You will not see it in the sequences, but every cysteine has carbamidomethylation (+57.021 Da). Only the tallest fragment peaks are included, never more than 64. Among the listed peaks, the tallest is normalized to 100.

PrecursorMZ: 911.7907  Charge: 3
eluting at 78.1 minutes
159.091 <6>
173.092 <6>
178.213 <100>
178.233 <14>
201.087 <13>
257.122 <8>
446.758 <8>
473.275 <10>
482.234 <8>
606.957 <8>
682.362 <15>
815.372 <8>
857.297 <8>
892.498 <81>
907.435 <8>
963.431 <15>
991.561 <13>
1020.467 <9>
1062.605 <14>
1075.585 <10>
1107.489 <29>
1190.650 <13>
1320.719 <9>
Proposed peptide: EAIWEEK(gg)QGTQEGAAVPIYVICK
P(correct): 0.90
Other contenders: none
Modified residues: a diglycine remnant of ubiquitin on K7; Chemical formula: C121H189N31O39S; Error: +0.8 ppm; Matched intensity: 45%; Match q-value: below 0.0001; Protein: Adenylyltransferase and sulfurtransferase MOCS3 (MOCS3, O95396); Protein positions: 391-413; Taxon: Homo sapiens; Residues whose order the peaks leave open: E1-A2, I3-E12, G13-A14, P17-I18, Y19-K23
Assigned peaks: y7 892.498, y5 682.362, y9 1062.605, y8 991.561, y11 1190.650, b2 201.087, internal VPIY 473.275, y7++ 446.758, b4-H2O 482.234, a2 173.092, immonium W 159.091

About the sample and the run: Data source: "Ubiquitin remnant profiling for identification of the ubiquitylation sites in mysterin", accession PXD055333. The biological material was derived from Homo sapiens. Conditions of this sample: strain: HEK293T; material: cells; extract: K-ε-GG ubiquitin remnant peptide enrichment. Protease for the digest: trypsin. Acquisition details: instrument Orbitrap Fusion Lumos, fragmentation HCD.